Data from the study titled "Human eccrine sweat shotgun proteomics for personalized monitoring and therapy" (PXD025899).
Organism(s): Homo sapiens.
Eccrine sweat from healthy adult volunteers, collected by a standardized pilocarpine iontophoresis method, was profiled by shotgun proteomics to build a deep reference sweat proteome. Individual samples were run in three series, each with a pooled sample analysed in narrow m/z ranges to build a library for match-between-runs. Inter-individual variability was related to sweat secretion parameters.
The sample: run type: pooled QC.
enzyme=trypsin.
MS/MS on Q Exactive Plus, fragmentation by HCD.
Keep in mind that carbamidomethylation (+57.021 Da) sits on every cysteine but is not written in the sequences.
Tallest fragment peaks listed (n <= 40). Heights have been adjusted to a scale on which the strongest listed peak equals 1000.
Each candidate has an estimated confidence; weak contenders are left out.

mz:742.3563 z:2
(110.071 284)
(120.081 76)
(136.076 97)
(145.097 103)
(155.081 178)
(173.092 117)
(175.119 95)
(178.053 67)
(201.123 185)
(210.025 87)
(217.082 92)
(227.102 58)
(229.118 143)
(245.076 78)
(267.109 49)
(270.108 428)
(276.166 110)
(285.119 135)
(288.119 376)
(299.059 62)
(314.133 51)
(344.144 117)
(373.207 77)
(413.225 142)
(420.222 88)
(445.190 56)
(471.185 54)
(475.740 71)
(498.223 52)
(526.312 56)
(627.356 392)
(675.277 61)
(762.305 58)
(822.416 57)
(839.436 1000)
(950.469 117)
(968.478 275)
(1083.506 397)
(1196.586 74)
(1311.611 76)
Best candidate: ATDLDEPDTLHTR
Est. probability: 0.99
PTMs: none
Molecular formula: C61H98N18O25
Explained intensity: 86%
Bonds covered: 10 of 12
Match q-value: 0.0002
Protein: Desmocollin-1 (DSC1, Q08554)
Species: Homo sapiens
Precursor neutral mass: 1482.698 Da
Termini: one end was not made by the enzyme
Order taken from the database: A1-T2, P7-D8
Peak assignments:
(110.071 284) = immonium H
(120.081 76) = ?
(136.076 97) = ?
(145.097 103) = a2
(155.081 178) = b2-H2O
(173.092 117) = b2
(175.119 95) = y1
(178.053 67) = ?
(201.123 185) = int. DL-CO
(210.025 87) = ?
(217.082 92) = int. TD
(227.102 58) = int. EP
(229.118 143) = int. DL
(245.076 78) = int. DE
(267.109 49) = ?
(270.108 428) = b3-H2O
(276.166 110) = y2
(285.119 135) = ?
(288.119 376) = b3
(299.059 62) = ?
(314.133 51) = int. PDT
(344.144 117) = int. DLD
(373.207 77) = ?
(413.225 142) = y3
(420.222 88) = y7++
(445.190 56) = int. TDLD
(471.185 54) = ?
(475.740 71) = y8-H2O++
(498.223 52) = b5-H2O
(526.312 56) = y4
(627.356 392) = y5
(675.277 61) = ?
(762.305 58) = ?
(822.416 57) = y7-NH3
(839.436 1000) = y7
(950.469 117) = y8-H2O
(968.478 275) = y8
(1083.506 397) = y9
(1196.586 74) = y10
(1311.611 76) = y11